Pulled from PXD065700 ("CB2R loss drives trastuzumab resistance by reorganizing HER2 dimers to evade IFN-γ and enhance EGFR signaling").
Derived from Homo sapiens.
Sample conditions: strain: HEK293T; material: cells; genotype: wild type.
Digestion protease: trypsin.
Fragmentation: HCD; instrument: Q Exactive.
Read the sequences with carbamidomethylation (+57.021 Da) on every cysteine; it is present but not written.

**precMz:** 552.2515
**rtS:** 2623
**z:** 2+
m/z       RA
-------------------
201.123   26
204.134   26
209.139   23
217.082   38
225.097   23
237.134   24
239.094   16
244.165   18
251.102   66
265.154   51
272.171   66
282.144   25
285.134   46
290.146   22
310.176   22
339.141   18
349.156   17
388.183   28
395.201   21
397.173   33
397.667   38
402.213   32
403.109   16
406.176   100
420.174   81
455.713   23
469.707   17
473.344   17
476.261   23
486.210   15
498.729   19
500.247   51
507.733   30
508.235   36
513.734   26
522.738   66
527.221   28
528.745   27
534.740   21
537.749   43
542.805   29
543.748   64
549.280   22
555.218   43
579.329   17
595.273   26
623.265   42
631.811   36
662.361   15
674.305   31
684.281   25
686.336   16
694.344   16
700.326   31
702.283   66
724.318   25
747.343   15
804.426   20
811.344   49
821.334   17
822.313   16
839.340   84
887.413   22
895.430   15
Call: DTSNHFHVF
Probability: 99%
Modifications: none; Precursor error: +4.7 ppm; Explained intensity: 30%; Observed mass: 1102.488 Da; Residues whose order the peaks leave open: D1-T2, S3-N4
Assigned peaks:
- 217.08: b2+
- 265.15: y2+
- 339.14: int. SNH
- 402.21: y3+
- 420.17: b7++
- 469.71: b8++
- 486.21: int. SNHF
- 527.22: a5+
- 549.28: y4+
- 555.22: b5+
- 686.34: y5+
- 702.28: b6+
- 811.34: a7+
- 821.33: b7-H2O+
- 822.31: b7-NH3+
- 839.34: b7+
- 887.41: y7+